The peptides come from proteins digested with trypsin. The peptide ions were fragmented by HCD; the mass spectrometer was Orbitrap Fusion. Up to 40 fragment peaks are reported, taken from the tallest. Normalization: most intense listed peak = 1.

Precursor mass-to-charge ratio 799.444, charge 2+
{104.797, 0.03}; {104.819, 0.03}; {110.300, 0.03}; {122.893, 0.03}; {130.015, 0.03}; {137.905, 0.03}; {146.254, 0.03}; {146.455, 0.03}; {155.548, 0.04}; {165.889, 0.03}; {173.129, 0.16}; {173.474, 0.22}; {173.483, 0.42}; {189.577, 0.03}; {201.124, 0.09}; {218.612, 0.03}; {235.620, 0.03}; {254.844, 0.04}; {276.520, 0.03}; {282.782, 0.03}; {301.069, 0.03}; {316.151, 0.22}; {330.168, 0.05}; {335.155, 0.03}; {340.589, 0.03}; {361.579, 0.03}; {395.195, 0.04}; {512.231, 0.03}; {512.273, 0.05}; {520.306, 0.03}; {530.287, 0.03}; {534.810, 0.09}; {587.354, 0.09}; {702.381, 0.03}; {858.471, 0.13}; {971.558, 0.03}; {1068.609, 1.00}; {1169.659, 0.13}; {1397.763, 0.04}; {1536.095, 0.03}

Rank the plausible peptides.
TVDLTPLGVDVEALR
Reliability: 99%

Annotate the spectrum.
1068.609 -> y10; 316.151 -> b3; 173.129 -> a2; 1169.659 -> y11; 858.471 -> y8; 201.124 -> b2; 534.810 -> y10^2; 587.354 -> y5; 330.168 -> internal-DLT; 512.273 -> b5-H2O; 1397.763 -> y13; 702.381 -> y6; 971.558 -> y9; 530.287 -> b5

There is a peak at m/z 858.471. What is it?
The m/z 858.471 peak is y8, meaning the last 8 residues (GVDVEALR), charge 1+.

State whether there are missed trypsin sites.
There are none.

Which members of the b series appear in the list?
b2, b3 and b5.